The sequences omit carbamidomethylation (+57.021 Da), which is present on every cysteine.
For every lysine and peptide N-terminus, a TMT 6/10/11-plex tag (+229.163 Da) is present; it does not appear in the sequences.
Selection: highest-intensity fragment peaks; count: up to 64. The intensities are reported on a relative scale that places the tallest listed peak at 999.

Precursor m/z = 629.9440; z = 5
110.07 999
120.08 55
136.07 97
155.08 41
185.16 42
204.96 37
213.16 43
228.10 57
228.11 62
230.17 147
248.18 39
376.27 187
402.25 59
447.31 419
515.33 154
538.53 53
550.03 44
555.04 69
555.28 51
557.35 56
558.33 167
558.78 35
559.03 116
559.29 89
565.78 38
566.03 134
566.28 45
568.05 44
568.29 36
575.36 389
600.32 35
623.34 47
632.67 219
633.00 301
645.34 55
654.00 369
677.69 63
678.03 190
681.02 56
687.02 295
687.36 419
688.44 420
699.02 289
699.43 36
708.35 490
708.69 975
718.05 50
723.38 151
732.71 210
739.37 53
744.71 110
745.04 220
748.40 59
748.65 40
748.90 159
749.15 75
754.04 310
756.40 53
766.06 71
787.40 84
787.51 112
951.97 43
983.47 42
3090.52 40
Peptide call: TALPNM(ox)DREAKEEYHVVIQAK (confidence 0.99)
Elemental formula: C130[13C]12H232N33[15N]3O41S | Explained intensity: 55% | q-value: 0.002 | Neutral mass: 3144.684 Da
Assigned peaks:
110.07 999 immonium H
120.08 55 ?
136.07 97 immonium Y
155.08 41 ?
185.16 42 int VI-CO
204.96 37 ?
213.16 43 int VI
228.10 57 ?
228.11 62 ?
230.17 147 tag ion
248.18 39 ?
376.27 187 y1
402.25 59 b2
447.31 419 y2
515.33 154 b3
538.53 53 ?
550.03 44 ?
555.04 69 ?
555.28 51 ?
557.35 56 y3-H2O
558.33 167 y3-NH3
558.78 35 ?
559.03 116 ?
559.29 89 ?
565.78 38 ?
566.03 134 ?
566.28 45 ?
568.05 44 ?
568.29 36 ?
575.36 389 y3
600.32 35 ?
623.34 47 ?
632.67 219 ?
633.00 301 ?
645.34 55 ?
654.00 369 b13³⁺
677.69 63 ?
678.03 190 ?
681.02 56 ?
687.02 295 ?
687.36 419 ?
688.44 420 y4
699.02 289 ?
699.43 36 ?
708.35 490 b14³⁺
708.69 975 b14³⁺+i
718.05 50 ?
723.38 151 ?
732.71 210 ?
739.37 53 ?
744.71 110 ?
745.04 220 ?
748.40 59 ?
748.65 40 ?
748.90 159 ?
749.15 75 ?
754.04 310 b15³⁺
756.40 53 ?
766.06 71 ?
787.40 84 ?
787.51 112 y5
951.97 43 ?
983.47 42 ?
3090.52 40 ?

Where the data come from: Sample organism: Mus musculus. Protease used: trypsin. Fragmentation by HCD; spectra measured on Orbitrap Exploris 240.